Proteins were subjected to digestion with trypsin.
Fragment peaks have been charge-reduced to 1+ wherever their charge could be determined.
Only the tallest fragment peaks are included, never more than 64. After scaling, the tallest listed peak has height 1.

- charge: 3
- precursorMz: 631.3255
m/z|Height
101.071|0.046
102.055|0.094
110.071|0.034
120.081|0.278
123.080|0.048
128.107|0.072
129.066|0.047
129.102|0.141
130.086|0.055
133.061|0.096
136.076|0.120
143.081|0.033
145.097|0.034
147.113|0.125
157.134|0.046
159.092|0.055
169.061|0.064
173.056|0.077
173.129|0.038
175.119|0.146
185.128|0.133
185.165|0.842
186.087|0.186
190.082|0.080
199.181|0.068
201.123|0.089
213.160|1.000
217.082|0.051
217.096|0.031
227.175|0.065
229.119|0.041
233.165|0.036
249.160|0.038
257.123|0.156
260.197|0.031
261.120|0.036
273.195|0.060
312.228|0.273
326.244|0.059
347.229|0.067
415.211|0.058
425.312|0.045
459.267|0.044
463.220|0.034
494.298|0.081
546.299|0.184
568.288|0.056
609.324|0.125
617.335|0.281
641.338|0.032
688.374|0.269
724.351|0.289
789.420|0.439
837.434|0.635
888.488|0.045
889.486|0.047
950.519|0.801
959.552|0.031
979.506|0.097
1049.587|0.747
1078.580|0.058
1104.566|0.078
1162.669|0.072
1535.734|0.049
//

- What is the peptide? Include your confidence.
  1) GQAWVVFSEVTAASNAVR [very strong]

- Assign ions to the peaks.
  101.07 -> imm(Q) | 102.06 -> imm(E) | 120.08 -> imm(F) | 159.09 -> imm(W) | 169.06 -> b2-NH3 | 175.12 -> y1 | 186.09 -> b2 | 257.12 -> b3 | 459.27 -> y4 | 463.22 -> int(VFSE) | 546.30 -> y5 | 617.34 -> y6 | 641.34 -> b6 | 688.37 -> y7 | 789.42 -> y8 | 888.49 -> y9 | 889.49 -> y9+i | 1104.57 -> y11